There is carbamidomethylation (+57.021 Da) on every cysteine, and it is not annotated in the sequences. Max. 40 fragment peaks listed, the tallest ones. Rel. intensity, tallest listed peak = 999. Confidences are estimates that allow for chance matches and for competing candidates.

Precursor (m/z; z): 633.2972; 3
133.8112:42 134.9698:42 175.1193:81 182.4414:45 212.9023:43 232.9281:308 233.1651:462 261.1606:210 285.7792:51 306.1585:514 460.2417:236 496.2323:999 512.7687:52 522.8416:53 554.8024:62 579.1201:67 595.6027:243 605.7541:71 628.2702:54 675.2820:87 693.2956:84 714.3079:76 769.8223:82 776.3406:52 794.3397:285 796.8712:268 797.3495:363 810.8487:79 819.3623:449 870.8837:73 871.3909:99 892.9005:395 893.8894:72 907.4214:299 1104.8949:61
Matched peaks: 306.1585 = y2 | 233.1651 = a2 | 819.3623 = y14^2 | 892.9005 = y15^2 | 907.4214 = y7 | 794.3397 = y6 | 595.6027 = y15^3 | 261.1606 = b2 | 675.2820 = y5-18 | 693.2956 = y5 | 769.8223 = y13^2 | 175.1193 = y1 | 810.8487 = y14-17^2
Assignment: LFVGNLPPDITEEEMR + a calcium ion in place of two protons (+37.947 Da) (site open)
Probability correct: 90%
Species: Homo sapiens; Measured neutral mass: 1896.870 Da

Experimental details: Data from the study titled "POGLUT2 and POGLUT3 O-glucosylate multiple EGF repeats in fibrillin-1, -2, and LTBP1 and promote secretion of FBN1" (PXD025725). The origin of the sample is Homo sapiens. Purified proteins reduced (TCEP/urea), alkylated with iodoacetamide, trypsin digested, ZipTip C18 desalted; nano-LC on EasySpray PepMap C18, 30 min gradient, Q Exactive positive mode, top-10 HCD DDA. Recorded for this sample: strain: HEK293T; material: recombinant protein purified from conditioned medium; genotype: POGLUT2 and POGLUT3 double knockout; protein: FBN1 N-terminal fragment. Protein digestion was performed with trypsin. Spectra were recorded on Q Exactive using HCD fragmentation.